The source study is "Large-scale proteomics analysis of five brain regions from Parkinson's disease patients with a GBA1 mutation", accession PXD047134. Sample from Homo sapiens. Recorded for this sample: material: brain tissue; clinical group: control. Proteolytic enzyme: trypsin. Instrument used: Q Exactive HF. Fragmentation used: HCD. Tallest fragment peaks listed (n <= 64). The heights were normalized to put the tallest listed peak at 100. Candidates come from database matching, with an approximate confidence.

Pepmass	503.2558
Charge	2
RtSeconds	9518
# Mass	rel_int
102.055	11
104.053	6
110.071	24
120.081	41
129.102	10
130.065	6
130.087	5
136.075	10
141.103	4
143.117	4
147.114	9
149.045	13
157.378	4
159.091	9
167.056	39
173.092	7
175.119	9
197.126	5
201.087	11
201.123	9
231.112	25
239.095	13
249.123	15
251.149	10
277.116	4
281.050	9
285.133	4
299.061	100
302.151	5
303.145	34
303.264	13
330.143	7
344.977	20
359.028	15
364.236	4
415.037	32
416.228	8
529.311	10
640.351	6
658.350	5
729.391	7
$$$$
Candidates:
1) EFAEILHF (0.99)
Formula: C49H68N10O13
Error: +0.3 ppm
Measured neutral mass: 1004.497 Da
Residues whose order the peaks leave open: E1-F2, H7-F8
Fragment ions:
m/z 102.055: a1
m/z 110.071: imm H
m/z 120.081: imm F
m/z 249.123: a2
m/z 277.116: b2
m/z 285.133: y2-18
m/z 303.145: y2
m/z 330.143: b3-18
m/z 364.236: internal ILH
m/z 416.228: y3
m/z 529.311: y4
m/z 640.351: y5-18
m/z 658.350: y5
m/z 729.391: y6